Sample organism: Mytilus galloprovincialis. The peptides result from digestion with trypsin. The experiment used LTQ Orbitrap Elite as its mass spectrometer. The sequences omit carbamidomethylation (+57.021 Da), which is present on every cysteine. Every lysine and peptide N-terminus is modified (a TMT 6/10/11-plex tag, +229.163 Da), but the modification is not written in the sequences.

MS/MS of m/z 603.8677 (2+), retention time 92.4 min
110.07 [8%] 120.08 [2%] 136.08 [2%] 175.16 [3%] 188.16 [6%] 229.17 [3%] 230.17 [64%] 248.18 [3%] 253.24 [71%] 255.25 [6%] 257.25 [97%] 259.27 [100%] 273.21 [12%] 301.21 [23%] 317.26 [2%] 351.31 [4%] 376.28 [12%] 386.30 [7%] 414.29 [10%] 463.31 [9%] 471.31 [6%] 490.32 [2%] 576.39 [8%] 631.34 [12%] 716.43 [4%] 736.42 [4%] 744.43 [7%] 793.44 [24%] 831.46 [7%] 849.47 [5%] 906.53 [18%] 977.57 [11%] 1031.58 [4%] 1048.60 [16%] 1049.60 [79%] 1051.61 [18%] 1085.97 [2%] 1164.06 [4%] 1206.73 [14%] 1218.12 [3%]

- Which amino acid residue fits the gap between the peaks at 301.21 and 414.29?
  It works out to 113.08, which fits leucine or isoleucine (L/I) (residue mass 113.08).

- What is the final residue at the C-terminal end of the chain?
  K, lysine.

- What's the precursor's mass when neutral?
  1205.721 Da, the result of (m/z minus 1.00728) times 2.

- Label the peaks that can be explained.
  230.17 is tag ion; 273.21 is a1; 301.21 is b1; 376.28 is y1; 386.30 is a2; 414.29 is b2; 463.31 is y2; 471.31 is b3; 576.39 is y3; 631.34 is b4; 716.43 is a5; 736.42 is y4; 744.43 is b5; 793.44 is y5; 831.46 is b6; 906.53 is y6; 1206.73 is precursor

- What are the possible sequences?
  AIGCLSK (near certain)

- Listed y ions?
  y1, y2, y3, y4, y5 and y6.

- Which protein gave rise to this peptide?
  Leucine-rich repeat protein soc-2 homolog (MGAL_10B026862, A0A8B6DVV5), residues 529 to 535; it is shared, with other genes numbering 1.